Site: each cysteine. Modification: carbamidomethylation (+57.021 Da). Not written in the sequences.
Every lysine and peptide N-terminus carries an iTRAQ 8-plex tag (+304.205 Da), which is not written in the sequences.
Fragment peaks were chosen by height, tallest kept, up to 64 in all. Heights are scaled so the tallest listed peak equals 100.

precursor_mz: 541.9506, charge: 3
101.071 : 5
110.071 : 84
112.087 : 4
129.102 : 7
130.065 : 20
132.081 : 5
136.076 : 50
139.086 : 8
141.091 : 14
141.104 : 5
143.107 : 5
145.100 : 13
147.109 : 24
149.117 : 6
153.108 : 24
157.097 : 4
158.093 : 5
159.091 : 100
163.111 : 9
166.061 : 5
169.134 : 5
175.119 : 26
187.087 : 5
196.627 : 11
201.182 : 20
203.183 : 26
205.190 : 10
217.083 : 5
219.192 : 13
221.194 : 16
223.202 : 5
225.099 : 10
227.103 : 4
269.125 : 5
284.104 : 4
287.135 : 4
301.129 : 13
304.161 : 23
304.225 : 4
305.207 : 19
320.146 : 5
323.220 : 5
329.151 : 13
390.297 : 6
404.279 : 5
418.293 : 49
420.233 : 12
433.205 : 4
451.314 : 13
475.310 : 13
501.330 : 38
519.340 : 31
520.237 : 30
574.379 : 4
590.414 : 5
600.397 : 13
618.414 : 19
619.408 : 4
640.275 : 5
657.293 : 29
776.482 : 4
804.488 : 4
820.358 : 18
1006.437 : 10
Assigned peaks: 175.119 -> y1 | 304.161 -> y2 | 433.205 -> y3 | 520.237 -> y4 | 657.293 -> y5 | 329.151 -> y5++ | 820.358 -> y6 | 1006.437 -> y7 | 418.293 -> b1 | 519.340 -> b2 | 618.414 -> b3 | 804.488 -> b4 | 158.093 -> y1-NH3 | 287.135 -> y2-NH3 | 640.275 -> y5-NH3 | 320.146 -> y5-H2O++ | 501.330 -> b2-H2O | 600.397 -> b3-H2O | 390.297 -> a1 | 590.414 -> a3 | 217.083 -> int(SE) | 225.099 -> int(HS) | 301.129 -> int(YH) | 110.071 -> immonium H | 112.087 -> immonium R-NH3 | 136.076 -> immonium Y | 159.091 -> immonium W
Proposed peptides:
* LTVWYHSEER	99%
Chemical formula: C67[13C]7H110N19[15N]O21 | Precursor mass error: -3.7 ppm | Backbone bonds with an ion: 9 of 9 | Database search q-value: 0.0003 | Precursor neutral mass: 1622.830 Da

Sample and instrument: Biological source: Capra hircus. Sample details: strain: Anhui white goat; material: ovary; itraq mix: prepubertal and pubertal ovaries. The enzyme used for digestion was trypsin. The peptides were measured on Q Exactive HF.